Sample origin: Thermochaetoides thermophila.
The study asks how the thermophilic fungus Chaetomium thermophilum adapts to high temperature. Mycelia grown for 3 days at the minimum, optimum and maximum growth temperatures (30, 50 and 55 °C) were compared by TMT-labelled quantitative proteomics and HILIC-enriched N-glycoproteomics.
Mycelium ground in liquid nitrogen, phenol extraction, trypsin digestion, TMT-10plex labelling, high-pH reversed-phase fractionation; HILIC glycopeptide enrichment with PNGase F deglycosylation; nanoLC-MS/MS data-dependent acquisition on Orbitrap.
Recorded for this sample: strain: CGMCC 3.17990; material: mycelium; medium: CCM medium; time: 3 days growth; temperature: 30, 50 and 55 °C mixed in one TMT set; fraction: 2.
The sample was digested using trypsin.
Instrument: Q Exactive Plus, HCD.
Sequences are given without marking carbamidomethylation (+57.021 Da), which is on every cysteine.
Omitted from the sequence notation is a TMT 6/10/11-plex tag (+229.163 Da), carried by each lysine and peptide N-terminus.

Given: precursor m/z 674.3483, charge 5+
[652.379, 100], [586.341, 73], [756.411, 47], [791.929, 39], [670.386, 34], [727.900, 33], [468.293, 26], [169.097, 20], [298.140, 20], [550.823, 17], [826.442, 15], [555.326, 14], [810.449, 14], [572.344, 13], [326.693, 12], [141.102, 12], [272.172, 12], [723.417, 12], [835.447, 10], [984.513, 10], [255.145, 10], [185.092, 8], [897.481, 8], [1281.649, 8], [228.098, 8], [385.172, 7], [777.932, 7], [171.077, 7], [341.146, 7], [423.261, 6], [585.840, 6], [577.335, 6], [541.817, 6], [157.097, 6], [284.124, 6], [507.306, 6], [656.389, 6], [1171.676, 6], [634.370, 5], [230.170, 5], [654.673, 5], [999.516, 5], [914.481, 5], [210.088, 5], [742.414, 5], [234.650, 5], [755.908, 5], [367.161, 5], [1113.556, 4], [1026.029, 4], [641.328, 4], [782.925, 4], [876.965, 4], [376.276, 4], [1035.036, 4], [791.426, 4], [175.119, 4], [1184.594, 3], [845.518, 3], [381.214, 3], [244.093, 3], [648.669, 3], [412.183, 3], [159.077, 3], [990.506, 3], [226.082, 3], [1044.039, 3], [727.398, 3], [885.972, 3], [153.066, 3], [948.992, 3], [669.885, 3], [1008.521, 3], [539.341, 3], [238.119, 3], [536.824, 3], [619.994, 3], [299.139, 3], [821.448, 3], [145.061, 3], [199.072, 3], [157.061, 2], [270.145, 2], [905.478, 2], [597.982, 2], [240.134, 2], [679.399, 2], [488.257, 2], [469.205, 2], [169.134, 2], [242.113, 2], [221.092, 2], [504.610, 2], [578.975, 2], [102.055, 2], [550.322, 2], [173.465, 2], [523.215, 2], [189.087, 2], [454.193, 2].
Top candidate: EEKPASAPAN[+0.9840]GASTGSTAPAESSSAPSPVPR [very high]
Modifications: deamidation on N10
Elemental formula: C136[13C]8H233N37[15N]2O53
Precursor error: +3.1 ppm
Bond coverage: 25 of 30
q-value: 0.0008
Protein: DUF2433 domain-containing protein (CTHT_0043510, G0S8V0)
Measured neutral mass: 3366.705 Da
Stretches of unproven order: E1-E2, P4-A5, P8-A9, S16-T17, P28-V29
Peak identities:
- Imm-E, 102.055
- internal-PA-CO, 141.102
- internal-GS, 145.061
- internal-PS-CO, 157.097
- internal-AS, 159.077
- internal-PA, 169.097
- internal-ST-H2O, 171.077
- y1, 175.119
- internal-PS, 185.092
- internal-ST, 189.087
- tag ion, 230.170
- y4^2, 234.650
- internal-APA, 240.134
- internal-AN[+0.9840]G, 244.093
- y2-NH3, 255.145
- internal-TAP, 270.145
- y2, 272.172
- internal-PAN[+0.9840], 284.124
- internal-PAE, 298.140
- y6^2, 326.693
- internal-PAN[+0.9840]G, 341.146
- internal-PSPV, 381.214
- internal-PAES, 385.172
- internal-PAN[+0.9840]GA, 412.183
- b3^2, 423.261
- y4, 468.293
- b2, 488.257
- b5^2, 507.306
- b6-H2O^2, 541.817
- b6^2, 550.823
- y5, 555.326
- b7-H2O^2, 577.335
- b7^2, 586.341
- y6-H2O, 634.370
- y13^2, 641.328
- y6, 652.379
- b9^2, 670.386
- y7, 723.417
- b10^2, 727.900
- b11^2, 756.411
- b12-H2O^2, 782.925
- b12^2, 791.929
- y8, 810.449
- b13-H2O^2, 826.442
- b13^2, 835.447
- b3, 845.518
- b14-H2O^2, 876.965
- b14^2, 885.972
- y9, 897.481
- b15-H2O^2, 905.478
- b15^2, 914.481
- b16-H2O^2, 948.992
- y10, 984.513
- b17-H2O^2, 999.516
- b17^2, 1008.521
- b18-H2O^2, 1035.036
- b18^2, 1044.039
- y11, 1113.556
- b7, 1171.676
- y12, 1184.594
- y13, 1281.649